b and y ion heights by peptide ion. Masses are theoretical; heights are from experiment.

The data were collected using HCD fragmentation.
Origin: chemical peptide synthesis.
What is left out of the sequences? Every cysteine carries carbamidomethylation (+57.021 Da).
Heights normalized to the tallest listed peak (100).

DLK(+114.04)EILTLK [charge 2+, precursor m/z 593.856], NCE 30
147.113 50 y1
229.118 14 b2
260.197 41 y2
361.245 63 y3
471.256 55 b3
474.329 46 y4
479.800 82 y7++
536.342 30 y8++
587.413 35 y5
600.299 10 b4
713.383 18 b5
716.455 100 y6
826.467 14 b6
927.515 12 b7
958.593 60 y7
1040.599 5 b8

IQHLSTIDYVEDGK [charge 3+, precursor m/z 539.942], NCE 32
147.113 6 y1
204.134 42 y2
242.150 4 b2
274.140 5 y5++
290.166 2 b5++
319.161 39 y3
340.690 4 b6++
355.671 8 y6++
379.209 37 b3
397.232 1 b7++
413.185 1 y7++
448.204 73 y4
454.745 13 b8++
492.293 32 b4
547.272 85 y5
579.325 14 b5
680.373 43 b6
710.336 57 y6
793.457 5 b7
825.362 100 y7
908.484 27 b8
938.447 6 y8
1039.494 1 y9
1071.547 6 b9
1126.526 2 y10

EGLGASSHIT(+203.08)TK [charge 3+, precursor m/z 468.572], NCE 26
147.113 23 y1
187.071 57 b2
248.160 27 y2
300.155 16 b3
357.177 3 b4
401.719 4 y5++
428.214 3 b5
445.235 8 y6++
488.751 41 y7++
524.269 27 y8++
552.288 4 y3
552.780 100 y9++
609.322 7 y10++
739.337 2 b8
852.421 3 b9

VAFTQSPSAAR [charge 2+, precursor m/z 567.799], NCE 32
171.113 37 b2
175.119 17 y1
246.156 7 y2
251.143 2 y5++
317.193 2 y3
318.181 12 b3
358.688 6 y7++
404.225 2 y4
409.212 11 y8++
419.229 7 b4
482.746 9 y9++
501.278 73 y5
588.310 100 y6
716.369 92 y7
817.416 89 y8
818.404 67 b8
960.479 2 b10
964.485 52 y9
1035.522 16 y10

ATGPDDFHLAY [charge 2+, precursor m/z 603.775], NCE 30
173.092 49 b2
182.081 65 y1
253.118 36 y2
366.202 5 y3
421.177 2 b8++
442.193 7 b5
477.719 12 b9++
489.222 100 y8++
503.261 24 y4
513.238 9 b10++
517.733 64 y9++
568.256 13 y10++
650.330 18 y5
765.357 17 y6
841.348 4 b8
880.384 33 y7
954.432 8 b9
977.436 29 y8
1025.469 4 b10
1034.458 64 y9
1135.505 3 y10